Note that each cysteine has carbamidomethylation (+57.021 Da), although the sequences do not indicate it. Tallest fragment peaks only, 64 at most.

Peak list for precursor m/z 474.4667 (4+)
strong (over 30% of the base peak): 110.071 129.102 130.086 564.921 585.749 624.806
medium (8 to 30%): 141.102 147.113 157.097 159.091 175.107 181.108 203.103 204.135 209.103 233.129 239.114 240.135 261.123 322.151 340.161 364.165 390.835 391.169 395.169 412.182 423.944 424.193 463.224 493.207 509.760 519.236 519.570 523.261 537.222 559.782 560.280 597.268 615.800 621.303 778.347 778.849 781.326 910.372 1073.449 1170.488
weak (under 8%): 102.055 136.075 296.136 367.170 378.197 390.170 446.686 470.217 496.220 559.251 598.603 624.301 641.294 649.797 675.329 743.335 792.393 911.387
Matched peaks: y_1 +K (147.11), y_2 +G (204.14), y_3 +C (364.17), y_4 +E (493.21), y_5 +K (621.30), y_6 +C (781.33), y_6^2 (391.17), y_7 +E (910.37), y_8 +Y (1073.45), y_8^2 (537.22), y_9 +P (1170.49), y_9^2 (585.75), y_9^3 (390.84), y_10^2 +K (649.80), y_13^2 +AGE (778.35), y_13^3 (519.24), y_14^3 +H (564.92), y_14^4 (423.94), y_15^3 +T (598.60), b_2 +TT (203.10), b_3 +H (340.16), b_6 +AGE (597.27), y_1-H2O (129.10), y_1-NH3 (130.09), y_7-H2O^2 (446.69), b_3-H2O (322.15), a_2 (175.11), int HA-CO (181.11), int HA (209.10), int PY-CO (233.13), int TH (239.11), int PY (261.12), int THAG (367.17), int HAGE (395.17), imm(E) (102.06), imm(H) (110.07), imm(Y) (136.08), y_14^4 13C (424.19), y_13^3 13C (519.57), y_13^2 13C (778.85)
Interpretation: TTHAGEKPYECKECGK
Confidence: 99%
Modifications: only the fixed ones
Formula: C78H123N23O28S2
Monoisotopic mass: 1893.8349 Da
Backbone bonds with an ion: 13 of 15
Precursor neutral mass: 1893.838 Da

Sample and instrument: The sample: run type: standard. MS2 fragmentation method: HCD. No biological sample was used; the peptides were synthesised.